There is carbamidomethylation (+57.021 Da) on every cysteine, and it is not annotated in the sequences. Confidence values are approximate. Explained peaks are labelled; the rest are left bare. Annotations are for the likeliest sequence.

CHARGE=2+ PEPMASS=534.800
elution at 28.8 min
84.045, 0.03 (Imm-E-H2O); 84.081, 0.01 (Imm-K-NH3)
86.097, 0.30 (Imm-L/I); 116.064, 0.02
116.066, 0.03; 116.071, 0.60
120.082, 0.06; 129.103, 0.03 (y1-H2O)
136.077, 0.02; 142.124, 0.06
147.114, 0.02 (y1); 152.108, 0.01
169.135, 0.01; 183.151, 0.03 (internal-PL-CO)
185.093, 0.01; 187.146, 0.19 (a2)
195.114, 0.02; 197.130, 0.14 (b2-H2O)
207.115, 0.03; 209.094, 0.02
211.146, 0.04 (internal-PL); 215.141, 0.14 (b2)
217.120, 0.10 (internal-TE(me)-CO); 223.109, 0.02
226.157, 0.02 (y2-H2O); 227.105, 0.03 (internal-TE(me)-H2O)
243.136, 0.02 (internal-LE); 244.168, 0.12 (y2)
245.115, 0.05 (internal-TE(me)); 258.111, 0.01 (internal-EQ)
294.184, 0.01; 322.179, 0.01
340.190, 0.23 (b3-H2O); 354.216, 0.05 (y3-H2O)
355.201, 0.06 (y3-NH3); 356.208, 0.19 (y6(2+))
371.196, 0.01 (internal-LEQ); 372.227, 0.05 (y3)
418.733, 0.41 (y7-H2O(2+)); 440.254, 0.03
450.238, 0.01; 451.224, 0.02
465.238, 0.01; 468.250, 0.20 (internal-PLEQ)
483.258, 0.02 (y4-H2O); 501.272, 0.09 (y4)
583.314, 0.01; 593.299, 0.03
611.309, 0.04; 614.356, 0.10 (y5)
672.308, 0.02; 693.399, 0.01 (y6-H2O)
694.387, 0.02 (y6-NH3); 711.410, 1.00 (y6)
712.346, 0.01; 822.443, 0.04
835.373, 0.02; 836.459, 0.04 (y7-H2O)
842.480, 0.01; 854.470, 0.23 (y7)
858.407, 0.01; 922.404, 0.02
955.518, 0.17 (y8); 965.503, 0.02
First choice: ITE(me)PLEQPK, 90%
PTMs: methylation on E3 | Bonds covered: 8 of 8 | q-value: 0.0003 | Observed mass: 1067.585 Da

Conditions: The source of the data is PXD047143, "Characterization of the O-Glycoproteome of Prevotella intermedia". Sample organism: Prevotella intermedia ATCC 25611 = DSM 20706. Sample details: strain: ATCC 25611. Cleaved with trypsin. Run on Orbitrap Fusion Lumos.